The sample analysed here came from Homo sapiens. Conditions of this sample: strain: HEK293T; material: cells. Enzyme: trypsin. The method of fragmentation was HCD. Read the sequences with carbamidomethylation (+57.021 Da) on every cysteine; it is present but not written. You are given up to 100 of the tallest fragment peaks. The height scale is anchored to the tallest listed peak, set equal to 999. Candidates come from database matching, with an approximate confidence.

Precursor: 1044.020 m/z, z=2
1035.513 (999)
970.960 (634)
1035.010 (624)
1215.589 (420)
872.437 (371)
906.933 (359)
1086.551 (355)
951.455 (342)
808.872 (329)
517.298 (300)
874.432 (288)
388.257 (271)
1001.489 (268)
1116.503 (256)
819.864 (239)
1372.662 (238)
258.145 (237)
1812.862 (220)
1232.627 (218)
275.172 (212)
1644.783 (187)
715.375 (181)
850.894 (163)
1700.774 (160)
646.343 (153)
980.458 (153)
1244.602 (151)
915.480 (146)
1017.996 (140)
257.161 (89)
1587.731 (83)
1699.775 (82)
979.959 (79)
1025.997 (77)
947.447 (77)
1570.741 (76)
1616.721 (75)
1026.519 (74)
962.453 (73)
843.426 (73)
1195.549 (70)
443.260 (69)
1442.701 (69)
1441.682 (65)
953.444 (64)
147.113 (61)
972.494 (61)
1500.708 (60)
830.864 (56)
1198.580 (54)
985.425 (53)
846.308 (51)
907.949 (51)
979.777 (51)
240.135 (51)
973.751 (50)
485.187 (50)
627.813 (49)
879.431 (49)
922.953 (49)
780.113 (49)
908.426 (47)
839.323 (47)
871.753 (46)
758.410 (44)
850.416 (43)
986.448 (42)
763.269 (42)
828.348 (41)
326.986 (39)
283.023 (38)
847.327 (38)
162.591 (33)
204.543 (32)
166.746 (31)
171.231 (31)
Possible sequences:
1) GKGSLGSQGAKDEPEEELQK, very strong
Molecular formula: C86H143N25O35
Explained intensity: 70%
Protein match: Treacle protein (TCOF1, Q13428)
Precursor neutral mass: 2086.025 Da
Peak assignments: 147.113 -> y1+ | 257.161 -> y2-H2O+ | 258.145 -> y2-NH3+ | 275.172 -> y2+ | 388.257 -> y3+ | 443.260 -> b5+ | 485.187 -> int(EPEE) | 517.298 -> y4+ | 646.343 -> y5+ | 715.375 -> b8+ | 843.426 -> b10+ | 872.437 -> y7+ | 879.431 -> y16++ | 906.933 -> b18++ | 922.953 -> y17++ | 951.455 -> y18++ | 962.453 -> b19-NH3++ | 970.960 -> b19++ | 1001.489 -> y8+ | 1035.010 -> parent-H2O++ | 1035.513 -> parent-NH3++ | 1086.551 -> b12+ | 1116.503 -> y9+ | 1198.580 -> b13-NH3+ | 1215.589 -> b13+ | 1244.602 -> y10+ | 1372.662 -> y12+ | 1441.682 -> b15+ | 1500.708 -> y13+ | 1570.741 -> b16+ | 1587.731 -> y14+ | 1644.783 -> y15+ | 1699.775 -> b17+ | 1700.774 -> b17+ isotope | 1812.862 -> b18+